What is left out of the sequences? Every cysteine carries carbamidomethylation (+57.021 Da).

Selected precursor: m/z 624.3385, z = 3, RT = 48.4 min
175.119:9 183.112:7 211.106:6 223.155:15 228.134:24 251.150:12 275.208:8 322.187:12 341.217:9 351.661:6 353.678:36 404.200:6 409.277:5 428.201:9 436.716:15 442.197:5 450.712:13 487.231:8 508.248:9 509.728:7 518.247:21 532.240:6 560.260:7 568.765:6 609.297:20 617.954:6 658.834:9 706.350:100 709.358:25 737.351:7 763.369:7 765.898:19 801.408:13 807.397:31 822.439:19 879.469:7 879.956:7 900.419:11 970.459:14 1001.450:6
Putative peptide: LNLLTCQVKPNAEDKK
Probability correct: 90%
Cleavages seen: 7 of 15
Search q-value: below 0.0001
Protein match: ArfGAP with SH3 domain, ankyrin repeat and PH domain1 (Asap1, A0A8C2MIL4)
Residues: 383-398
Organism: Cricetulus griseus
Measured neutral mass: 1869.994 Da
What each peak is: 211.106: b2-NH3, 228.134: b2, 275.208: y2, 341.217: b3, 658.834: y11++, 709.358: y12++, 765.898: y13++, 801.408: y7, 822.439: y14++, 879.469: y15++
Further peaks fit a co-eluting peptide: HIKENDYYTPTGEFR/3 at m/z 623.96, with 175.119: y1, 251.150: b2, 322.187: y2, 508.248: y4, 609.297: y5, 706.350: y6, 737.351: b6, 807.397: y7, 900.419: b7, 970.459: y8

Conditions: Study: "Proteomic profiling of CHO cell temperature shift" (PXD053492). Taxonomy: Cricetulus griseus. Proteolysis: trypsin. Which instrument and fragmentation? Orbitrap Eclipse and HCD.